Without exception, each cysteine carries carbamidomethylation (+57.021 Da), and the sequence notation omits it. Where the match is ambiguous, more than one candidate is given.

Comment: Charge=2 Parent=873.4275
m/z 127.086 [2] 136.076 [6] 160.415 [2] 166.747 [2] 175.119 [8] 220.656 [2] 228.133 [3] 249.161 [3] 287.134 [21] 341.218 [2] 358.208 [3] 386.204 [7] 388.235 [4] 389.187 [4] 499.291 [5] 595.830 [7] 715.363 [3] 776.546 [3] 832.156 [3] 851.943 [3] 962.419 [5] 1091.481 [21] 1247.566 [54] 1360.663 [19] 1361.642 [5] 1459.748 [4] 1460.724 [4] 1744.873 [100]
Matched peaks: 175.119 y1, 388.235 y3, 962.419 y8, 1091.481 y9, 1247.566 y11, 1360.663 y12, 1459.748 y13, 287.134 b3, 386.204 b4, 499.291 b5, 358.208 a4, 228.133 QV internal, 341.218 QVL internal
Interpretation: TGQVLGVEDACLDVNR
Confidence: very likely, 90%
PTMs: only the fixed ones
Elemental formula: C71H120N22O27S
Theoretical neutral mass: 1744.8414 Da
Mass error: -0.5 ppm
Observed mass: 1744.840 Da

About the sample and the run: The specimen is from Pseudomonas aeruginosa BWHPSA046. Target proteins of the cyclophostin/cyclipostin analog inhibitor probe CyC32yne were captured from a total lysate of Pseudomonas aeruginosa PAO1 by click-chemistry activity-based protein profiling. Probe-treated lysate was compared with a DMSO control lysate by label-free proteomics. Conditions of this sample: strain: PAO1; material: total cell lysate; extract: streptavidin enrichment of desthiobiotin-clicked proteins. Proteolysis: trypsin. Run on Q Exactive Plus. Peaks come from MaxQuant's processed lists, in which most multiply charged fragments are given as 1+.